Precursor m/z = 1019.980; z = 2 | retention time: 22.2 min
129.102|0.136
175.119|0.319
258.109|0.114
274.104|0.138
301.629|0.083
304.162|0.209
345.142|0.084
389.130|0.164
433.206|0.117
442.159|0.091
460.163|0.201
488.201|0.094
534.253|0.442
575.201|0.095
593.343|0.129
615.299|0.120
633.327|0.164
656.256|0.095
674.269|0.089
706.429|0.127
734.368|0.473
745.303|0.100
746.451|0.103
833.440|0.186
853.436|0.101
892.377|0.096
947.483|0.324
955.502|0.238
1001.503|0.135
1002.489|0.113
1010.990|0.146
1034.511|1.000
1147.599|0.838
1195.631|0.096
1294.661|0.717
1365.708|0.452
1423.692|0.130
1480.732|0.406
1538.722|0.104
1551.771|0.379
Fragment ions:
* 175.119 = y1 +R
* 304.162 = y2 +E
* 433.206 = y3 +E
* 534.253 = y4 +T
* 633.327 = y5 +V
* 734.368 = y6 +T
* 833.440 = y7 +V
* 947.483 = y8 +N
* 1034.511 = y9 +S
* 1147.599 = y10 +L
* 1294.661 = y11 +F
* 1365.708 = y12 +A
* 1480.732 = y13 +D
* 1551.771 = y14 +A
* 488.201 = b5
* 674.269 = b7 +AD
* 745.303 = b8 +A
* 892.377 = b9 +F
* 656.256 = b7-18
* 1010.990 = parent-18^2
* 258.109 = internal GEA
* 274.104 = internal SGE
* 345.142 = internal SGEA
* 389.130 = internal DSGE
Candidate sequences:
* VDSGEADAFLSNVTVTEER, 99%
Modified residues: none
Chemical formula: C85H135N23O35
Intensity explained: 78%
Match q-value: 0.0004
Neutral mass: 2037.945 Da
Residues whose order the peaks leave open: V1-E5

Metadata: Proteins were proteolysed with trypsin. The spectra come from Q Exactive HF, and fragmentation was by HCD.